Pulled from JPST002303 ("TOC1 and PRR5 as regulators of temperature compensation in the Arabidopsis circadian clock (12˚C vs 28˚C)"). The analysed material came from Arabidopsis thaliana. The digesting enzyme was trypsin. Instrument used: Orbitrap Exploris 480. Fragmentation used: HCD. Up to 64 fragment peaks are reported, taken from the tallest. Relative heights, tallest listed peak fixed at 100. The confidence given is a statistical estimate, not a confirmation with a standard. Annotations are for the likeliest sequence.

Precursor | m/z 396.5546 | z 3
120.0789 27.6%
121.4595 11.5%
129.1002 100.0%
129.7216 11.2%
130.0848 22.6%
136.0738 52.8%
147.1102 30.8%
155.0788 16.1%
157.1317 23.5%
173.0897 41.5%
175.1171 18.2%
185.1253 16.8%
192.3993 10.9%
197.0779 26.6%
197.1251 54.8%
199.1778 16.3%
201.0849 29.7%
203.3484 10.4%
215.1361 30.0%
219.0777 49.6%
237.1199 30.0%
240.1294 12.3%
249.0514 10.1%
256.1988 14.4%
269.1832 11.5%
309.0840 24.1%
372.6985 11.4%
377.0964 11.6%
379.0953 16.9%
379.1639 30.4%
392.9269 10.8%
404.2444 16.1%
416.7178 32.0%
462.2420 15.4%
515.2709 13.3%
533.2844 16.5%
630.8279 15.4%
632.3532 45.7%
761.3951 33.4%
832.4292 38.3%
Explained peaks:
m/z 147.11: y1+ +K
m/z 404.24: y3+ +KE
m/z 533.28: y4+ +E
m/z 632.35: y5+ +V
m/z 761.40: y6+ +E
m/z 832.43: y7+ +A
m/z 416.72: y7++
m/z 129.10: y1-H2O+
m/z 130.08: y1-NH3+
m/z 515.27: y4-H2O+
m/z 215.14: a2+
Leading candidate: ELIAEVEKEK
Confidence: 0.99
Formula: C52H90N12O19
Calculated mass: 1186.6445 Da
Mass error: -2.1 ppm
Bond coverage: 6 of 9
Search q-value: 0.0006